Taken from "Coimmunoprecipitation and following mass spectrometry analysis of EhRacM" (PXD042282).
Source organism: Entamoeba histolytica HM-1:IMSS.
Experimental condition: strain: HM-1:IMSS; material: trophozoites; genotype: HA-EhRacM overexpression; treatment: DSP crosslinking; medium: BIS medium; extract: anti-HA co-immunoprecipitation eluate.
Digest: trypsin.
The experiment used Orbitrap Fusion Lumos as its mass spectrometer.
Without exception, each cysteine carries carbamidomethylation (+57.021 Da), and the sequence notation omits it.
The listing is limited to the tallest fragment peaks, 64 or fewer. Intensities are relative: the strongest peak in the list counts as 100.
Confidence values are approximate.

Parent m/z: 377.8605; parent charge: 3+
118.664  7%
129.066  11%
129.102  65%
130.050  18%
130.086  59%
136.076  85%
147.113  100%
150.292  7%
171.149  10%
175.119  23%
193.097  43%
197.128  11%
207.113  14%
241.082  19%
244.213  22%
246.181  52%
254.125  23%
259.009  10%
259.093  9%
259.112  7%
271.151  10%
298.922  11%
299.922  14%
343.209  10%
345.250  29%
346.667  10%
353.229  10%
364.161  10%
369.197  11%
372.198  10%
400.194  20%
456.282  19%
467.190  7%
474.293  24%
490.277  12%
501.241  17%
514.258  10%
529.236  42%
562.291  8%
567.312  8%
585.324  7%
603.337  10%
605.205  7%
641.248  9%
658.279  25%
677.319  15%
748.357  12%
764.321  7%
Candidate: NREEEEVVK
Certainty: 99%
Modified residues: none; Theoretical neutral mass: 1130.5568 Da; Precursor mass error: +2.6 ppm; Matched intensity: 56%; Bonds covered: 7 of 8; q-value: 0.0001; Organism: Entamoeba histolytica; Stretches of unproven order: N1-R2
Peak identities:
118.664  7% (unassigned)
129.066  11% (unassigned)
129.102  65% (y_1-H2O)
130.050  18% (unassigned)
130.086  59% (y_1-NH3)
136.076  85% (unassigned)
147.113  100% (y_1)
150.292  7% (unassigned)
171.149  10% (unassigned)
175.119  23% (unassigned)
193.097  43% (unassigned)
197.128  11% (unassigned)
207.113  14% (unassigned)
241.082  19% (internal-EE-H2O)
244.213  22% (unassigned)
246.181  52% (y_2)
254.125  23% (b_2-NH3)
259.009  10% (unassigned)
259.093  9% (internal-EE)
259.112  7% (unassigned)
271.151  10% (b_2)
298.922  11% (unassigned)
299.922  14% (unassigned)
343.209  10% (unassigned)
345.250  29% (y_3)
346.667  10% (unassigned)
353.229  10% (unassigned)
364.161  10% (unassigned)
369.197  11% (unassigned)
372.198  10% (a_3)
400.194  20% (b_3)
456.282  19% (y_4-H2O)
467.190  7% (unassigned)
474.293  24% (y_4)
490.277  12% (unassigned)
501.241  17% (a_4)
514.258  10% (unassigned)
529.236  42% (b_4)
562.291  8% (unassigned)
567.312  8% (unassigned)
585.324  7% (y_5-H2O)
603.337  10% (y_5)
605.205  7% (unassigned)
641.248  9% (b_5-NH3)
658.279  25% (b_5)
677.319  15% (unassigned)
748.357  12% (unassigned)
764.321  7% (unassigned)